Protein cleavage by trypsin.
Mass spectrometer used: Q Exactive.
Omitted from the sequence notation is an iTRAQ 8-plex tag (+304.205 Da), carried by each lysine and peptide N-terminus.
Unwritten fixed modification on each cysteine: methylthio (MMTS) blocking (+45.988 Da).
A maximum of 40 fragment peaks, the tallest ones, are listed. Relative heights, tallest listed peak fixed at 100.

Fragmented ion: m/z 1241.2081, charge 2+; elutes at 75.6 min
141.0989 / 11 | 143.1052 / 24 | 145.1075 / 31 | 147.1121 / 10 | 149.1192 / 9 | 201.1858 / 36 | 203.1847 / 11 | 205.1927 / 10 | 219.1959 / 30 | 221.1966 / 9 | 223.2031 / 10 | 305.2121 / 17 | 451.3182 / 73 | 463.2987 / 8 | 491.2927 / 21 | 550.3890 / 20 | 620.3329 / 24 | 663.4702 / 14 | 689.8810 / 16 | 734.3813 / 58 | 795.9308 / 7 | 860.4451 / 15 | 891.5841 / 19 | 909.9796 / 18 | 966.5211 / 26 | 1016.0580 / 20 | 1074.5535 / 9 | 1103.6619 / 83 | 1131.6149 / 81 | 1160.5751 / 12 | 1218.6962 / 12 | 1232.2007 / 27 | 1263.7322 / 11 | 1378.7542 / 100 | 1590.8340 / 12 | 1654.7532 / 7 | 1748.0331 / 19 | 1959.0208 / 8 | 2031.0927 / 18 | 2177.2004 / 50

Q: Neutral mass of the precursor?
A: 2480.402 Da, i.e. (m/z − 1.00728) × 2.

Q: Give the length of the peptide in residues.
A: It has 13 residues.

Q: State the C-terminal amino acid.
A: K, that is, lysine.

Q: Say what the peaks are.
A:
1378.7542 → b6+
1103.6619 → y7+
451.3182 → y1+
734.3813 → b3+
1232.2007 → prec-H2O++
966.5211 → b11++
620.3329 → b2+
491.2927 → b1+
550.3890 → y2+
1016.0580 → b12++
1748.0331 → y10+
891.5841 → y5+
2031.0927 → b12+
909.9796 → b10++
305.2121 → whole tag
689.8810 → b6++
860.4451 → b9++
663.4702 → y3+
1590.8340 → b8+
1218.6962 → y8+
1263.7322 → b5+
463.2987 → a1+
795.9308 → b8++

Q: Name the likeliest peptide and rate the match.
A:
1. WENPKDPDEVLVK 0.99

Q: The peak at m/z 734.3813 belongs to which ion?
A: m/z 734.3813 is assigned as b3+, that is, the first 3 residues (WEN), charge 1+.